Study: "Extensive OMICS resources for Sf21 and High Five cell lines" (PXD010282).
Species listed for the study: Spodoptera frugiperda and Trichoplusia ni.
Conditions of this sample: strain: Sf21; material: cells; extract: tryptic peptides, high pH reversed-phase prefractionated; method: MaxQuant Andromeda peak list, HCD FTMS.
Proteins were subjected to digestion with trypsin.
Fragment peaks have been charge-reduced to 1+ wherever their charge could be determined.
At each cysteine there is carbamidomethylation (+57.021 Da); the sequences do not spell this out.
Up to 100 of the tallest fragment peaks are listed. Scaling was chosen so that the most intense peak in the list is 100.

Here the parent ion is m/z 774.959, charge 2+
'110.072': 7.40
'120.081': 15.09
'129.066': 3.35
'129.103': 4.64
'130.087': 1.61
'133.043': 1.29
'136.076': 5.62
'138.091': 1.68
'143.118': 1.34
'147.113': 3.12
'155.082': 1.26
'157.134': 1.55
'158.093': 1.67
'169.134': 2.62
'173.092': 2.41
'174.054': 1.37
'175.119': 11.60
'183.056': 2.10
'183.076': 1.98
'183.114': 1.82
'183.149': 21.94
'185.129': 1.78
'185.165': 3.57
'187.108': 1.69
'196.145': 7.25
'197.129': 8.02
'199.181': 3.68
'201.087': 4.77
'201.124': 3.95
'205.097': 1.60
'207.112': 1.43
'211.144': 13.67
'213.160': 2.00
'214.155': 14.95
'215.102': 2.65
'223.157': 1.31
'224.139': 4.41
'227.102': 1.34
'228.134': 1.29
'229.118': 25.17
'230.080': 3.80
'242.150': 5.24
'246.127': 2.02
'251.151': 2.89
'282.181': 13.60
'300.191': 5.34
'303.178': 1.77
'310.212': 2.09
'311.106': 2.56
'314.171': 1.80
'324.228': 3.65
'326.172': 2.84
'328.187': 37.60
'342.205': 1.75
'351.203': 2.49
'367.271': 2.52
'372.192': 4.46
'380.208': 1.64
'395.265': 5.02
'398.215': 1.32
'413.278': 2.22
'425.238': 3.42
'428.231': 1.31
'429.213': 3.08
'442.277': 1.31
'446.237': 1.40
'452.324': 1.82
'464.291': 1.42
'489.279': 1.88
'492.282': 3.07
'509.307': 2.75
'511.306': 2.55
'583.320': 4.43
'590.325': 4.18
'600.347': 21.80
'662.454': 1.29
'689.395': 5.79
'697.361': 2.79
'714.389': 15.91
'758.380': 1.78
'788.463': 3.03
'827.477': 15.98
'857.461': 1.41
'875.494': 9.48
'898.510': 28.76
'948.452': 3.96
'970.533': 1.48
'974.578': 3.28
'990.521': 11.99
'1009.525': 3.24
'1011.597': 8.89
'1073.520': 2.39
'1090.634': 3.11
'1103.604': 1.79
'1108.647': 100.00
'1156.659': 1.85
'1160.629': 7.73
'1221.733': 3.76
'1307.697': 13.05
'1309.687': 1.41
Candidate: LDVLPIALNPSIQR
Certainty: near certain, 99%
Theoretical neutral mass: 1547.9035 Da
Matched intensity: 64%
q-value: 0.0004
Order not fixed by the main ion series: L1-D2, P10-I12
Labelled peaks:
175.12	y1
303.18	y2
600.35	y5
714.39	y6
827.48	y7
898.51	y8
1011.60	y9
1108.65	y10
1221.73	y11
229.12	b2
328.19	b3
158.09	y1-NH3
583.32	y5-NH3
697.36	y6-NH3
1090.63	y10-H2O
201.12	a2
300.19	a3
157.13	internal IA-CO
183.15	internal LP-CO
185.13	internal IA
185.17	internal VL-CO
187.11	internal DV-CO
211.14	internal LP
213.16	internal VL
214.16	internal IQ-CO
215.10	internal DV
228.13	internal LN
242.15	internal IQ
282.18	internal PIA
310.21	internal VLP
324.23	internal LPI
395.27	internal LPIA
425.24	internal DVLP
509.31	internal PIALN